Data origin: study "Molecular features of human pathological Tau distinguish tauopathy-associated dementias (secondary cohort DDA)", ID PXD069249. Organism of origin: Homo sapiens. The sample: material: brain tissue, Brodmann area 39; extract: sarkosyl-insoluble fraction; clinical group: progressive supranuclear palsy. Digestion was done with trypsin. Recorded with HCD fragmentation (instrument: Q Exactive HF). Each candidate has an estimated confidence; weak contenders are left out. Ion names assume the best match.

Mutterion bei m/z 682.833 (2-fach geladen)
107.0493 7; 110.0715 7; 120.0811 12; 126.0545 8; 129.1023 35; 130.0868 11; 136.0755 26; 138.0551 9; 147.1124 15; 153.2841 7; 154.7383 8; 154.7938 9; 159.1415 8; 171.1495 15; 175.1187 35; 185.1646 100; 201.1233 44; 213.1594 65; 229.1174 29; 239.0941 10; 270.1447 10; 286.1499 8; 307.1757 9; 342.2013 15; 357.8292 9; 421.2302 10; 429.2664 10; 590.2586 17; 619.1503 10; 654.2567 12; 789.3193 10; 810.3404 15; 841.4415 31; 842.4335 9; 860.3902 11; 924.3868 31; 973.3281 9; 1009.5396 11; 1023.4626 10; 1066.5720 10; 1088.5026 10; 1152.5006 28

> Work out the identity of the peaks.
147.1124 y(1), 654.2567 y(5), 810.3404 y(7), 924.3868 y(8), 1023.4626 y(9), 1152.5006 y(10), 213.1594 b(2), 342.2013 b(3), 129.1023 y(1)-H2O, 130.0868 y(1)-NH3, 590.2586 y(5)-CH4SO, 860.3902 y(8)-CH4SO, 1088.5026 y(10)-CH4SO, 185.1646 a(2)

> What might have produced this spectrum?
{"IVEVNGVC[+71.0371]M[+15.9949]EGK": "99%"}

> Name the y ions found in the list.
y1, y5, y7, y8, y9 and y10.

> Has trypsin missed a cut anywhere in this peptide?
No site was missed.

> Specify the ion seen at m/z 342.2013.
For m/z 342.2013, the assignment is b(3): the first 3 residues (IVE), charge 1+.

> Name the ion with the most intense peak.
The ion at m/z 185.1646 is a(2), corresponding to the first 2 residues (IV), charge 1+, minus CO.